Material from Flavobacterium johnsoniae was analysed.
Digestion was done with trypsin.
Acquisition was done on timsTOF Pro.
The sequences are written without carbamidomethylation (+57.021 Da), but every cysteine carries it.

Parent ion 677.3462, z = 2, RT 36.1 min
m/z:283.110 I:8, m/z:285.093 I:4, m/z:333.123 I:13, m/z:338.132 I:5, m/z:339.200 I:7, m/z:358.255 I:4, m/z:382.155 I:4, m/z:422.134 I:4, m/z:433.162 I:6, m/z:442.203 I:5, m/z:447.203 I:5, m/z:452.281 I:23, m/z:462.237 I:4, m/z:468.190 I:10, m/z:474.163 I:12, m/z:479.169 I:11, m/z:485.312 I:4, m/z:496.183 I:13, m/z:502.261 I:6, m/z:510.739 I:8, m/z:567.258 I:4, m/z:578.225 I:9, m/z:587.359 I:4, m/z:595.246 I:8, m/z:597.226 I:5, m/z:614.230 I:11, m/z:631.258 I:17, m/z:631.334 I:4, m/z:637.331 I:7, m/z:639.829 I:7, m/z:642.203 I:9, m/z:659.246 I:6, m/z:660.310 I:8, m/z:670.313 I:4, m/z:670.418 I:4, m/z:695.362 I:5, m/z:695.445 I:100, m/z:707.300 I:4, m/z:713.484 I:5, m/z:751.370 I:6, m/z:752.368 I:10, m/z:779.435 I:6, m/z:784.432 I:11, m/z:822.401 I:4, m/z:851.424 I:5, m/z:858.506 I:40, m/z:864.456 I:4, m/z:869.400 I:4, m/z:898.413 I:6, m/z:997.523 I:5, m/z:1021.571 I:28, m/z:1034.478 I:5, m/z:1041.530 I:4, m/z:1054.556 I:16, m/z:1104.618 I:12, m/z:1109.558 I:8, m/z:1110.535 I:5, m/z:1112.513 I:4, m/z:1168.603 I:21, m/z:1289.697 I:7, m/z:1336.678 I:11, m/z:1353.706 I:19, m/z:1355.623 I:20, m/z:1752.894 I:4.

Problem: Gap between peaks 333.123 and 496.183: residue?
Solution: Here the gap is 163.060, a match for tyrosine (Y) with its residue mass of 163.063.

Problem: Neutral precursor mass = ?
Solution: Neutral mass: 1352.678 Da; formula: (m/z − 1.00728) × 2.

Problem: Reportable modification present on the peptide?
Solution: Yes. Modification entry: oxidation on M3.

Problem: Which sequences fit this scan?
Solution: {"GQM[+15.9949]YYPIQIPK": "confident"}

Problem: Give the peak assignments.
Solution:
| m/z | ion |
|---|---|
| 485.312 | y4 |
| 695.445 | y6 |
| 858.506 | y7 |
| 1021.571 | y8 |
| 1168.603 | y9 |
| 333.123 | b3 |
| 496.183 | b4 |
| 659.246 | b5 |
| 869.400 | b7 |
| 1110.535 | b9 |
| 479.169 | b4-NH3 |
| 468.190 | a4 |
| 631.258 | a5 |
| 339.200 | int PIQ |

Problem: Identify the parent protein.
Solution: Butirosin biosynthesis protein H, N-terminal (SAMN05444388_101851, A0A1M6PZD4), residues 170 to 180.

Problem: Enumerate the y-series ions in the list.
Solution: y4, y6, y7, y8 and y9.

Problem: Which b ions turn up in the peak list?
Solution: b3, b4, b5, b7 and b9.

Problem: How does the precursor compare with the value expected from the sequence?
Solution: The calculated m/z is 677.3472, so the error is -1.5 ppm.